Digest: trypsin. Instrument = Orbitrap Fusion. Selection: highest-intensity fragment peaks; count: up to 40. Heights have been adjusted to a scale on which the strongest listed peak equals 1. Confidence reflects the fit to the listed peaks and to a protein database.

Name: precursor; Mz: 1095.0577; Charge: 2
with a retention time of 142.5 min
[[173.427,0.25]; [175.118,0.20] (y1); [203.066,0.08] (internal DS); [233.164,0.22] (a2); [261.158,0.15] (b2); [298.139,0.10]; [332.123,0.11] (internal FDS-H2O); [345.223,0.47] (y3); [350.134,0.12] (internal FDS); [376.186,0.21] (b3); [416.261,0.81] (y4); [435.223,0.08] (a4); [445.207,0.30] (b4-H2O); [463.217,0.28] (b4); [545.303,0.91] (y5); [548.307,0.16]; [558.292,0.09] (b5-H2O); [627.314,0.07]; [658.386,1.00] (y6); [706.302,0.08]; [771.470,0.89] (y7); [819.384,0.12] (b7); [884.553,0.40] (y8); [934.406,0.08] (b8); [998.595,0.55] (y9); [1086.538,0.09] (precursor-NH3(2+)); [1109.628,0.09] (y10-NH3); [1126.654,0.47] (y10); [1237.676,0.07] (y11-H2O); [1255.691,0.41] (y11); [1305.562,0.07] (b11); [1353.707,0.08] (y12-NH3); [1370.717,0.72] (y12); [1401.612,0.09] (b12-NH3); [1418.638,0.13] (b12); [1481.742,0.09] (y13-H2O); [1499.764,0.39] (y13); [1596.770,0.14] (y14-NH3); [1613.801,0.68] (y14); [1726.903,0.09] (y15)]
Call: IFDSLNEDEQNLLLEAGLR - 99%
Calculated monoisotopic mass: 2188.1012 Da | Explained intensity: 94% | Bonds covered: 16 of 18 | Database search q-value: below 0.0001 | Protein match: TRAP transporter solute receptor, DctP family (CLOSTASPAR_00037, C0CSU3) | Taxon: [Clostridium] asparagiforme | Residues whose order the peaks leave open: I1-F2, G17-L18